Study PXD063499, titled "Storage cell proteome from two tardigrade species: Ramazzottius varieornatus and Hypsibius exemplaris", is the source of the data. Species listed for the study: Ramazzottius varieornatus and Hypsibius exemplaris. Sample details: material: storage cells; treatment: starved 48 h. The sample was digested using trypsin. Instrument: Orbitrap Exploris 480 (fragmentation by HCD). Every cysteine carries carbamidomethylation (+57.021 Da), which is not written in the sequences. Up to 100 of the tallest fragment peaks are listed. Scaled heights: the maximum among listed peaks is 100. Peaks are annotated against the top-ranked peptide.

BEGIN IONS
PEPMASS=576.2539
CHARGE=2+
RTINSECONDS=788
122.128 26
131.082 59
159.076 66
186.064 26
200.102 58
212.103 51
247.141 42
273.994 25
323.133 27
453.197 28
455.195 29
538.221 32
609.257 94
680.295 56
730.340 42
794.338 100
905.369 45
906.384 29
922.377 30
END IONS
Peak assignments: y4 538.221 | y5 +A 609.257 | y6 +A 680.295 | y7 +N 794.338 | b2 +AS 159.076 | y7-CH4SO 730.340 | y8-NH3 905.369 | b3-H2O 212.103 | b5-NH3 455.195 | a2 131.082 | internal AQ 200.102
Sequence: ASAQNAADM[Oxidation]EK
Reliability: 99%
Modified residues: oxidation on M9
Calculated monoisotopic mass: 1150.4925 Da
Explained intensity: 73%
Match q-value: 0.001
Protein match: Nascent polypeptide-associated complex subunit alpha-like UBA domain-containing protein (RvY_12565-1, A0A1D1VP46)
Protein positions: 40-50
Precursor neutral mass: 1150.493 Da